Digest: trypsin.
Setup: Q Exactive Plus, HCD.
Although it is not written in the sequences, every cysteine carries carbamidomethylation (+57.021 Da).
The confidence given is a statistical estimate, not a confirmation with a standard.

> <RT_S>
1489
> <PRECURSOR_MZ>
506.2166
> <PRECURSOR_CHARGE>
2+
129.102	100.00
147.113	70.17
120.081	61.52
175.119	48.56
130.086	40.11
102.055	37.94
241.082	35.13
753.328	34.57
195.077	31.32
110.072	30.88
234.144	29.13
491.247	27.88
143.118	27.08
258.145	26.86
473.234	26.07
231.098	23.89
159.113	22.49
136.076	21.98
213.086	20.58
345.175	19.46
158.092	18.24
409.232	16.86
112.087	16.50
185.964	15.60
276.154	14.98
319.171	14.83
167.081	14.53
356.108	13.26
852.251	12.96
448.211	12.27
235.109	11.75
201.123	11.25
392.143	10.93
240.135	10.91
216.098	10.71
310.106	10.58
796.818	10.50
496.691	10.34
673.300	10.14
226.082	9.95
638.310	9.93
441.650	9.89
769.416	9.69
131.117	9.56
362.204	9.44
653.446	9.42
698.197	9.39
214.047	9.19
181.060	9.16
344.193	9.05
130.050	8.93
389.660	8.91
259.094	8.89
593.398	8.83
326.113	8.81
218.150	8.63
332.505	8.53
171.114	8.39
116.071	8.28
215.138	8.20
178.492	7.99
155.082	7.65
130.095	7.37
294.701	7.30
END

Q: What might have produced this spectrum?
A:
* EEDFEQSK	0.99

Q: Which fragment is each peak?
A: y1 (147.113), y2 (234.144), y3 (362.204), y4 (491.247), y5 (638.310), y6 (753.328), b2 (259.094), y1-H2O (129.102), y1-NH3 (130.086), y3-H2O (344.193), y3-NH3 (345.175), y4-H2O (473.234), b2-H2O (241.082), b3-H2O (356.108), a1 (102.055), a2 (231.098), internal-EDF (392.143), immonium F (120.081)

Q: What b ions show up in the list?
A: b2.

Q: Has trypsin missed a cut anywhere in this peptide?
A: No missed cleavages.